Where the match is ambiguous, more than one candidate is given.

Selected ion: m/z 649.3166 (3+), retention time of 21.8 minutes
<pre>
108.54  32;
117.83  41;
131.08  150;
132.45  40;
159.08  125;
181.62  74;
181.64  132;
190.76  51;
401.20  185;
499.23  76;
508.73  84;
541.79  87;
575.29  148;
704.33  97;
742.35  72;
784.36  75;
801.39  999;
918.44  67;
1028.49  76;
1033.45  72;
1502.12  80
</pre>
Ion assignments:
575.29,y5
704.33,y6
801.39,y7
401.20,y7²⁺
159.08,b2
918.44,b9
784.36,y7-NH3
131.08,a2
Top hit: SAGTM(ox)KPTQNLPEGQQSR (90%)
Monoisotopic mass: 1944.9323 Da
Precursor mass error: -2.2 ppm
Share of listed intensity explained: 67%
Protein match: Rhodanese-like domain-containing protein 14, chloroplastic (At4g27700, Q94A65)
Protein positions: 168-185
Taxon: Arabidopsis thaliana
Precursor neutral mass: 1944.928 Da
Residues the ladder does not order: S1-A2, G3-Q9, N10-L11, G14-R18

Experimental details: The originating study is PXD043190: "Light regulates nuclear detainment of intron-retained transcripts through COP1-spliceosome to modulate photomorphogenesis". Organism: Arabidopsis thaliana. The sample: genotype: DCS2 overexpression (YFP tag); treatment: immunoprecipitation bait DCS2 (YFP tag). Proteolytic enzyme: trypsin. Instrument and fragmentation method: Orbitrap Fusion, HCD.